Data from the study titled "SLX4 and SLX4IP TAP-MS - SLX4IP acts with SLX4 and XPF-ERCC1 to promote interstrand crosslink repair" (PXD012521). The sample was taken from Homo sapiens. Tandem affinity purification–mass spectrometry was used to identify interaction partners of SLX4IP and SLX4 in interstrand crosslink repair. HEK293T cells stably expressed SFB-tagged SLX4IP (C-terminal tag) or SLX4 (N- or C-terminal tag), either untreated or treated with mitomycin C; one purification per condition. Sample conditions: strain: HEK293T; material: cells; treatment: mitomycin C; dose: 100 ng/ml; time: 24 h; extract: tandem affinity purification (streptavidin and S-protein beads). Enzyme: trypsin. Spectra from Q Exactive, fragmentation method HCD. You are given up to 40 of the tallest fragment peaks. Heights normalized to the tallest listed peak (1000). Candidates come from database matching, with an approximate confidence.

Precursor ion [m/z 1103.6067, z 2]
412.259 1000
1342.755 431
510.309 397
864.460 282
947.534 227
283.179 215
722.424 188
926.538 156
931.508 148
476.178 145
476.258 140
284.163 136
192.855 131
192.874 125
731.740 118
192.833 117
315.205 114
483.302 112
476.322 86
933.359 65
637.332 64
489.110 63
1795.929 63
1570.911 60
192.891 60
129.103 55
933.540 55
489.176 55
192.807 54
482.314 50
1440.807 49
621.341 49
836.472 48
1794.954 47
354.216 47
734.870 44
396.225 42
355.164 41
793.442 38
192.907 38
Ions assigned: 315.205 y3 | 412.259 y4 | 483.302 y5 | 722.424 y8 | 947.534 y11 | 1342.755 y16 | 926.538 y22^2 | 355.164 b4 | 637.332 b7 | 864.460 b10 | 1794.954 b22 | 129.103 y1-H2O | 621.341 b15-H2O^2 | 836.472 a10 | 283.179 int(PGK) | 354.216 int(PGKA) | 396.225 int(PGVAA) | 510.309 int(PGKAGV)
Best hit: APADPGKAGVPGVAAPGAPAAAPPAK (90%)
Mods: none
Theoretical neutral mass: 2205.1906 Da
Error: +3.7 ppm
Cleavages seen: 8 of 25
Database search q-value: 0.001
Species: Homo sapiens
Neutral mass: 2205.199 Da